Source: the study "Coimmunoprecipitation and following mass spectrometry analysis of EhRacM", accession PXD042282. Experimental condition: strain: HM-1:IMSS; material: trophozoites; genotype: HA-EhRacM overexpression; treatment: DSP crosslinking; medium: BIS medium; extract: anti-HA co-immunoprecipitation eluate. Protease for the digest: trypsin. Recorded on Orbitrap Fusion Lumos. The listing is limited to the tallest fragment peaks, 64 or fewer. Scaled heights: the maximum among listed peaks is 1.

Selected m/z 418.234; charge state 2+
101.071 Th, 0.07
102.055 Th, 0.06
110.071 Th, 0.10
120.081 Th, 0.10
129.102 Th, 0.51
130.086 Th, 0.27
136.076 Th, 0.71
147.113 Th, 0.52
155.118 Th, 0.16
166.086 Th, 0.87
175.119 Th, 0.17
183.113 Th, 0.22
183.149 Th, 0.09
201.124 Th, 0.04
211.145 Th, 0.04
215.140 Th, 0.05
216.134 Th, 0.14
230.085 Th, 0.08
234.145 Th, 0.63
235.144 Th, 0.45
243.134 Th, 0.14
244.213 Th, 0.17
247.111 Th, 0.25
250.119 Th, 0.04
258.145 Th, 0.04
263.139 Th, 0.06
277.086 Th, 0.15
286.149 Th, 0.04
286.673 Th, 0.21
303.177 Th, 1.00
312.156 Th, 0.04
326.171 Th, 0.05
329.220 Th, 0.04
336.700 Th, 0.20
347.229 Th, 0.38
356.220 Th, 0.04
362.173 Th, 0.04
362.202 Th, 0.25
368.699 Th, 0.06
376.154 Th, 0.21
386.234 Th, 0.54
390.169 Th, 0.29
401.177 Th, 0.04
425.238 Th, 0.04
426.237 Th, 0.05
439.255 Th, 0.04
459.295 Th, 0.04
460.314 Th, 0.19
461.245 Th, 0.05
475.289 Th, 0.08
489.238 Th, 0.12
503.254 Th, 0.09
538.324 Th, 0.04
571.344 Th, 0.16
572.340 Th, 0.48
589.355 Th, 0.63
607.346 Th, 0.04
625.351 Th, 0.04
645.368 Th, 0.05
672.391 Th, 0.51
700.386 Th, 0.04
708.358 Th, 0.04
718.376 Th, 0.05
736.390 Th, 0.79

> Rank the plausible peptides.
VM[Oxidation]EILSK - 0.99

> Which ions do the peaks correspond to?
| m/z | ion |
|---|---|
| 102.06 | immonium E |
| 129.10 | y1-H2O |
| 130.09 | y1-NH3 |
| 147.11 | y1 |
| 183.11 | b2-CH4SO |
| 216.13 | y2-H2O |
| 234.15 | y2 |
| 247.11 | b2 |
| 312.16 | b3-CH4SO |
| 329.22 | y3-H2O |
| 336.70 | y6-CH4SO 2+ |
| 347.23 | y3 |
| 356.22 | internal EIL |
| 368.70 | y6 2+ |
| 376.15 | b3 |
| 386.23 | precursor-CH4SO 2+ |
| 390.17 | internal M[Oxidation]EI |
| 425.24 | b4-CH4SO |
| 460.31 | y4 |
| 461.25 | a4 |
| 489.24 | b4 |
| 503.25 | internal M[Oxidation]EIL |
| 538.32 | b5-CH4SO |
| 571.34 | y5-H2O |
| 589.36 | y5 |
| 625.35 | b6-CH4SO |
| 672.39 | y6-CH4SO |
| 718.38 | y6-H2O |
| 736.39 | y6 |

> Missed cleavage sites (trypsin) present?
Count: 0.

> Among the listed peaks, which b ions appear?
b2, b3 and b4.